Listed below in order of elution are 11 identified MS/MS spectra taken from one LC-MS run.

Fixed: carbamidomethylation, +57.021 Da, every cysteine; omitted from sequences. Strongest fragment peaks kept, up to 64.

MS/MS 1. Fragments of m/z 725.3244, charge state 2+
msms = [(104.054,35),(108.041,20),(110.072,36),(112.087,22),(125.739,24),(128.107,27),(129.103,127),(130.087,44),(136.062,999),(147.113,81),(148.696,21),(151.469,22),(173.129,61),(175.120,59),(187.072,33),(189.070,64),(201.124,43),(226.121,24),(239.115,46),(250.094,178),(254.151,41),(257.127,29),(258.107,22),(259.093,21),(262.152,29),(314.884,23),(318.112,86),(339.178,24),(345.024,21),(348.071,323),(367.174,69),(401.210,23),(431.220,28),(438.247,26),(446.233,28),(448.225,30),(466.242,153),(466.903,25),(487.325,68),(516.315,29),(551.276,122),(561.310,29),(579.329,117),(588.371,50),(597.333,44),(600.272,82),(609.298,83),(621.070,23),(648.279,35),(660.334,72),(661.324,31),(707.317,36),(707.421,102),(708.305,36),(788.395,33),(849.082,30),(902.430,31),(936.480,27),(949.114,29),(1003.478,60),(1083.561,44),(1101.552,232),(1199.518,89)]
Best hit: MGEESQQQQEQK
Probability correct: 0.90
Modified residues: none
Order not shown by the fragments: M1-G2, S5-Q6, Q8-Q11
Peak annotations: 129.103 (y1-H2O); 318.112 (b3); 147.113 (y1); 660.334 (y5); 189.070 (b2); 1003.478 (y8); 130.087 (y1-NH3); 104.054 (M immonium); 788.395 (y6)

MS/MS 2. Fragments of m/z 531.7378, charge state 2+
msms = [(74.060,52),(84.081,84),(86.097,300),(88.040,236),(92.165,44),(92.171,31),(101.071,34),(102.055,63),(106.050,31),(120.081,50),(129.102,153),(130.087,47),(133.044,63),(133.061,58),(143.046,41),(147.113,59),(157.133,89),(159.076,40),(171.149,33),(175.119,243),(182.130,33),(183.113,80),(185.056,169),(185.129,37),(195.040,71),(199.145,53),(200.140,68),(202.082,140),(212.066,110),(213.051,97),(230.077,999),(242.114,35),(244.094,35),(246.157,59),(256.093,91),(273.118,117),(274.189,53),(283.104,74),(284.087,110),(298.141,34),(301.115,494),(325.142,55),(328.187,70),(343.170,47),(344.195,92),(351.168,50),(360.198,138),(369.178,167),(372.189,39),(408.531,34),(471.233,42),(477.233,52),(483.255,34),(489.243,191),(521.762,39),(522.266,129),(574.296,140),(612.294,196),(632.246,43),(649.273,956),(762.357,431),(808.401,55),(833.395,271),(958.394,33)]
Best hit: DNALCENAR
Probability correct: 0.99
Modified residues: only the fixed ones
Protein match: Leucine-rich glioma-inactivated protein 1 (Lgi1, Q9JIA1)
Order not shown by the fragments: D1-N2
Peak annotations: 230.077 (b2); 649.273 (y5); 301.115 (b3); 762.357 (y6); 86.097 (L/I immonium); 833.395 (y7); 175.119 (y1); 88.040 (a1); 489.243 (y4); 202.082 (a2); 360.198 (y3); 273.118 (a3); 212.066 (b2-H2O); 284.087 (b3-NH3); 213.051 (b2-NH3); 157.133 (int(AL-CO)); 283.104 (b3-H2O); 102.055 (E immonium); 133.044 (C(cam) immonium); 246.157 (y2); 325.142 (y5++); 343.170 (y3-NH3); 632.246 (y5-NH3); 471.233 (y4-H2O); 185.129 (int(AL)); 244.094 (int(EN))

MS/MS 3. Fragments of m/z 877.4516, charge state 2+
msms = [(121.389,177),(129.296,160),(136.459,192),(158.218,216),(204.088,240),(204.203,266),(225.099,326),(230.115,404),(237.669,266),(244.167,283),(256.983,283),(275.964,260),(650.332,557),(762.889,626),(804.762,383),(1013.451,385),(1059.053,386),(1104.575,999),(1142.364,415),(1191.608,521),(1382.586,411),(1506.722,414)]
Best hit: TQPVHSPPPQGEPSAPK
Probability correct: 0.90
Modified residues: none
Protein match: Neural cell adhesion molecule 1 (Ncam1, A0A0A6YY91)
Order not shown by the fragments: T1-Q2, P3-H5, P7-A15, P16-K17
Peak annotations: 1104.575 (y11); 650.332 (b6); 1191.608 (y12); 230.115 (b2); 225.099 (int(HS)); 244.167 (y2)

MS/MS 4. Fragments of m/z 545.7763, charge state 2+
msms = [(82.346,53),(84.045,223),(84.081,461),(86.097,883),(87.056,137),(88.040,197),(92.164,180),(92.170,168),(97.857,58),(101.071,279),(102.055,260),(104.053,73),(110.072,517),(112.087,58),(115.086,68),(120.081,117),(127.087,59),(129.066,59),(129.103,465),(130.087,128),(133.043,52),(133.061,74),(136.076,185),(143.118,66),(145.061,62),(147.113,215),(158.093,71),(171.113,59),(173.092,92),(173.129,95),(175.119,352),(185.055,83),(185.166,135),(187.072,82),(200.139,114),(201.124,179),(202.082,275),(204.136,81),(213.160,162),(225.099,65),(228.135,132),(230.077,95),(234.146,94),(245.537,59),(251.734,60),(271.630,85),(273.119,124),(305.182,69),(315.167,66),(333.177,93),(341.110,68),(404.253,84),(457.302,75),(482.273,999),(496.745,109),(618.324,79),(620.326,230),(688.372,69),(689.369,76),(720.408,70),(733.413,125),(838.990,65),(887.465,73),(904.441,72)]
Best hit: DNQLSEVASK
Probability correct: 0.99
Modified residues: none
Protein match: EG331392 protein (Gm5124, B2RQA0)
Order not shown by the fragments: D1-N2, S5-E6
Peak annotations: 86.097 (L/I immonium); 129.103 (y1-H2O); 84.081 (K-NH3 immonium); 101.071 (Q immonium); 202.082 (a2); 102.055 (E immonium); 620.326 (y6); 84.045 (E-H2O immonium); 147.113 (y1); 88.040 (a1); 87.056 (N immonium); 130.087 (y1-NH3); 733.413 (y7); 230.077 (b2); 234.146 (y2); 404.253 (y4); 305.182 (y3); 341.110 (b3-NH3)

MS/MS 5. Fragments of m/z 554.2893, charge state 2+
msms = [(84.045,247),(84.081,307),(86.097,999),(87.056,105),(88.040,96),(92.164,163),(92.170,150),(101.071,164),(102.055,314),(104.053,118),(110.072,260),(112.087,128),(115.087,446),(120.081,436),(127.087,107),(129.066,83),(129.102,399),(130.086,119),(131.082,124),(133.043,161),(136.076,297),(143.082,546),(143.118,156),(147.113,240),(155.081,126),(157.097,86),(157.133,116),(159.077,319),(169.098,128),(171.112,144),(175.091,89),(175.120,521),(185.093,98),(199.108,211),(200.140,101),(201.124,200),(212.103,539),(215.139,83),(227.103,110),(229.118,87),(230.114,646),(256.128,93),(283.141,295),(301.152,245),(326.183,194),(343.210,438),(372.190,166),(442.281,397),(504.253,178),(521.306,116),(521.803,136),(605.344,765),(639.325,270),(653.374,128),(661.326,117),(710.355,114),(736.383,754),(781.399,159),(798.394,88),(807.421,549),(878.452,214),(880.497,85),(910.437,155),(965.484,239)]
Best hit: AASAAMYVPAR
Probability correct: 0.99
Modified residues: none
Protein match: SH3 and multiple ankyrin repeat domains protein 1 (Shank1, D3YZU1)
Order not shown by the fragments: P9-A10
Peak annotations: 605.344 (y5); 736.383 (y6); 230.114 (b3); 807.421 (y7); 143.082 (b2); 212.103 (b3-H2O); 175.120 (y1); 115.087 (a2); 343.210 (y3); 442.281 (y4); 159.077 (int(AS)); 136.076 (Y immonium); 283.141 (b4-H2O); 301.152 (b4); 965.484 (y9); 878.452 (y8); 326.183 (y3-NH3); 372.190 (b5); 169.098 (int(PA)); 112.087 (R-NH3 immonium); 131.082 (int(AS-CO)); 104.053 (M immonium)

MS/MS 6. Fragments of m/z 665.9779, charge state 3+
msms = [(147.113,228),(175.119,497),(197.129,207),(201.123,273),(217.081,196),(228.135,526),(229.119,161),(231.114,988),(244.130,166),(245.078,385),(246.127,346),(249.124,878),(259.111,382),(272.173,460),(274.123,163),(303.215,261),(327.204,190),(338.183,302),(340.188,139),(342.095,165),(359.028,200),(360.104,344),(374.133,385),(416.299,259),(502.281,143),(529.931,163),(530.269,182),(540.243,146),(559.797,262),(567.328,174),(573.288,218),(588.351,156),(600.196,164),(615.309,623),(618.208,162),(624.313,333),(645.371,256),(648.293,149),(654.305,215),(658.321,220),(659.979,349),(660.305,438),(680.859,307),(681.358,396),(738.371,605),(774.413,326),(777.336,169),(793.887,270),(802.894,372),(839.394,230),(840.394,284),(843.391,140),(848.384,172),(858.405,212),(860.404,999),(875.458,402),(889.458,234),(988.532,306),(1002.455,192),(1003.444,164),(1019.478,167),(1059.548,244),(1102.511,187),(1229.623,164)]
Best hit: EFDEDLEDKTENDKIR
Probability correct: 0.99
Modified residues: none
Protein match: Neuronal-specific septin-3 (Septin3, Q9Z1S5)
Order not shown by the fragments: E1-F2, N12-D13, K14-I15
Peak annotations: 860.404 (y14++); 249.124 (a2); 615.309 (y10-H2O++); 738.371 (y12++); 175.119 (y1); 660.305 (precursor-NH3+++); 875.458 (y7); 681.358 (y11++ isotope); 245.078 (int(DE)); 374.133 (b3-H2O); 259.111 (b2-H2O); 802.894 (y13++); 659.979 (precursor-H2O+++); 360.104 (int(DED)); 624.313 (y10++); 774.413 (y6); 680.859 (y11++); 201.123 (int(DL-CO)); 793.887 (y13-H2O++); 559.797 (y9++); 416.299 (y3); 645.371 (y5); 217.081 (int(DE-CO)); 244.130 (int(DK)); 342.095 (int(DED-H2O)); 1229.623 (y10-H2O); 618.208 (b5-H2O); 229.119 (int(DL)); 502.281 (y8++)

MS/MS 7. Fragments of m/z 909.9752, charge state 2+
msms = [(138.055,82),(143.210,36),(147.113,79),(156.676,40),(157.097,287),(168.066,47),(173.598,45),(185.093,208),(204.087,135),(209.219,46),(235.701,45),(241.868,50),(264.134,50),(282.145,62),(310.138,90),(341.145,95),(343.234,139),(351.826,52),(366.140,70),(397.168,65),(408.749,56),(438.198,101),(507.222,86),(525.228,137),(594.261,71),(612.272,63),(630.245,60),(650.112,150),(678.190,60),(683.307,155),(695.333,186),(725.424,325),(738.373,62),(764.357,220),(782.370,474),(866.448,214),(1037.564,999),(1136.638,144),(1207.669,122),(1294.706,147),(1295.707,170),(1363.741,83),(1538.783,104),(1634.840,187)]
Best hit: SPPDQSAVPNTPPSTPVK
Probability correct: 0.99
Modified residues: none
Protein match: Alpha-adducin (Add1, Q9QYC0)
Order not shown by the fragments: P9-T11, P12-T15, P16-V17
Peak annotations: 1037.564 (y10); 782.370 (b8); 725.424 (y7); 157.097 (a2); 764.357 (b8-H2O); 866.448 (y17++); 185.093 (b2); 1634.840 (y16); 1295.707 (y13 isotope); 683.307 (b7); 1294.706 (y13); 1136.638 (y11); 343.234 (y3); 525.228 (b5); 1207.669 (y12); 438.198 (int(PPDQ)); 341.145 (int(PDQ)); 310.138 (int(PPD)); 507.222 (b5-H2O); 147.113 (y1); 594.261 (b6-H2O); 397.168 (b4); 612.272 (b6); 282.145 (b3); 264.134 (b3-H2O)

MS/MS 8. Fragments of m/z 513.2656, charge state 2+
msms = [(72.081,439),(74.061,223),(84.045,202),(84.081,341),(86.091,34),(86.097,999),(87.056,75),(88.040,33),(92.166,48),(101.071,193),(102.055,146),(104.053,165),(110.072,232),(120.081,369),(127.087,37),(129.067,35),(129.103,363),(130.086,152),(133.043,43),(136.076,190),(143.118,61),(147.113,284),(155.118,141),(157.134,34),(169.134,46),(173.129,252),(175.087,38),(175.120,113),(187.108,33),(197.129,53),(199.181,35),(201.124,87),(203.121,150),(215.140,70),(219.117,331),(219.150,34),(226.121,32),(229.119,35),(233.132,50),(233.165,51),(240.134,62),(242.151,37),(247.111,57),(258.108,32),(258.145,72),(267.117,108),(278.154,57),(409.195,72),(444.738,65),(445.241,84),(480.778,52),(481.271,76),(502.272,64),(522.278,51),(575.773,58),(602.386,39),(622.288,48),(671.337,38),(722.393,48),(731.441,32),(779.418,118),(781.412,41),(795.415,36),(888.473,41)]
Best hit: M[Oxidation]VGTVIMMK
Probability correct: 0.99
Modified residues: oxidation on M1
Protein match: Visinin-like protein 1 (Vsnl1, P62761)
Order not shown by the fragments: M1-V2, T4-V5
Peak annotations: 86.097 (L/I immonium); 72.081 (V immonium); 129.103 (y1-H2O); 84.081 (K-NH3 immonium); 219.117 (a2); 147.113 (y1); 74.061 (T immonium); 104.053 (M immonium); 130.086 (y1-NH3); 779.418 (y7); 409.195 (y3); 258.145 (int(VGT)); 240.134 (b3-CH4SO); 247.111 (b2); 278.154 (y2); 522.278 (y4); 722.393 (y6)

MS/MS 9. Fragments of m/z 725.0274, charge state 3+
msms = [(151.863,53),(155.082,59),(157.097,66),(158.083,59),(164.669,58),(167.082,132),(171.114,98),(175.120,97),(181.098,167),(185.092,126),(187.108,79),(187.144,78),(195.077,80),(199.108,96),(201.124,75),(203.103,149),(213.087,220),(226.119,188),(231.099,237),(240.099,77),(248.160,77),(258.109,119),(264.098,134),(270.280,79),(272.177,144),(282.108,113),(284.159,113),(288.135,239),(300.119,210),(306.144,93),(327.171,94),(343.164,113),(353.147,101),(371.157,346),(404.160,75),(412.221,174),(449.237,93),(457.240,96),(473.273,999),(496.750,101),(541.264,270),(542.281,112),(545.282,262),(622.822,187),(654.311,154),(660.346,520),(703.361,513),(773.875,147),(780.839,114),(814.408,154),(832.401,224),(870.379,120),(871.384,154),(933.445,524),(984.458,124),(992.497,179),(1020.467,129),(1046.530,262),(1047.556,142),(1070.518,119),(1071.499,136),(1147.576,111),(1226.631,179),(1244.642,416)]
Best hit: ETSAPSVQEPTLTETEPQTK
Probability correct: 0.90
Modified residues: none
Protein match: Microtubule-associated protein 2 (Map2, P20357)
Order not shown by the fragments: E1-T2, S3-E9, T15-E16, P17-Q18, T19-K20
Peak annotations: 473.273 (y4); 933.445 (y8); 703.361 (y6); 1244.642 (y11); 371.157 (b4-H2O); 541.264 (int(PSVQE)); 1046.530 (y9); 231.099 (b2); 832.401 (y7); 213.087 (b2-H2O); 300.119 (b3-H2O); 226.119 (int(PQ)); 622.822 (y11++); 1226.631 (y11-H2O); 412.221 (int(PSVQ)); 181.098 (int(PT-H2O)); 654.311 (b7-H2O); 814.408 (y7-H2O); 203.103 (a2); 167.082 (int(PS-H2O)); 185.092 (int(PS)); 258.109 (int(QE)); 284.159 (int(PSV)); 542.281 (int(PTLTE)); 1147.576 (y10); 171.114 (int(PT-CO)); 199.108 (int(PT)); 187.108 (int(SV)); 248.160 (y2); 240.099 (int(QE-H2O)); 157.097 (int(PS-CO))

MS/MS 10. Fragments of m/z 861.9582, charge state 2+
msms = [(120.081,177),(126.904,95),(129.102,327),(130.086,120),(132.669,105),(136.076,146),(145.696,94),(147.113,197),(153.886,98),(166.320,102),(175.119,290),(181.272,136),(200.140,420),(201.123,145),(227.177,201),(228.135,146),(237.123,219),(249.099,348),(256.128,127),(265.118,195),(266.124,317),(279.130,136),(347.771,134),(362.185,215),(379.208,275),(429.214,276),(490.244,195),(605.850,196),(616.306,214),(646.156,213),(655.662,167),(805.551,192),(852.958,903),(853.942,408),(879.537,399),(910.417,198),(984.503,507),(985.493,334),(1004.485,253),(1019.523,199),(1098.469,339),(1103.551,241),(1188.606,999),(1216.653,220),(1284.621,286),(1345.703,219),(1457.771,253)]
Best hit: QHLQLVEDETELLR
Probability correct: 0.90
Modified residues: none
Protein match: Microtubule cross-linking factor 3 (Mtcl3, Q6NZL0)
Order not shown by the fragments: Q1-H2, E7-L13
Peak annotations: 852.958 (precursor-H2O++); 249.099 (b2-NH3); 266.124 (b2); 175.119 (y1); 429.214 (y7-H2O++); 379.208 (b3); 1004.485 (y8); 1457.771 (y12); 1103.551 (y9); 1216.653 (y10); 362.185 (b3-NH3); 490.244 (b4-NH3)

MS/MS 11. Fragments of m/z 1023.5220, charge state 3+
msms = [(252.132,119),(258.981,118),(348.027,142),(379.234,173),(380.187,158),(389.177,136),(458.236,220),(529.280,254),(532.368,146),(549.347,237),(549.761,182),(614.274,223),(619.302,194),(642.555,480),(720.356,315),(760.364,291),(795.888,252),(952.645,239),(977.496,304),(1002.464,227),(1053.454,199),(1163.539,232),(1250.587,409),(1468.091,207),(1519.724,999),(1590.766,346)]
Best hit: SALWAAQSDAPPLAVAPTASDAASVTGEQASK
Probability correct: 0.90
Modified residues: none
Protein match: Ankyrin-2 (Ank2, Q8C8R3)
Order not shown by the fragments: S1-W4, A6-V15, P17-A19, D21-A22, A23-V25, G27-K32
Peak annotations: 1519.724 (y16); 1250.587 (y13); 1590.766 (y17); 720.356 (y7); 977.496 (y10); 760.364 (y16++); 529.280 (b5); 795.888 (y17++); 1163.539 (y12); 458.236 (b4); 619.302 (y6); 379.234 (int(APPL))

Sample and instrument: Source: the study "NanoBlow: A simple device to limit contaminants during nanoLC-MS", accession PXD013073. Organism(s): Mus musculus. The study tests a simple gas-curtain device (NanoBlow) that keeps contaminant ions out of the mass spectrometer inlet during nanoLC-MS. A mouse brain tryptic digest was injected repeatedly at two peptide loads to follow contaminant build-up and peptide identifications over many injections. Protease: trypsin. Recorded with HCD fragmentation (instrument: Q Exactive).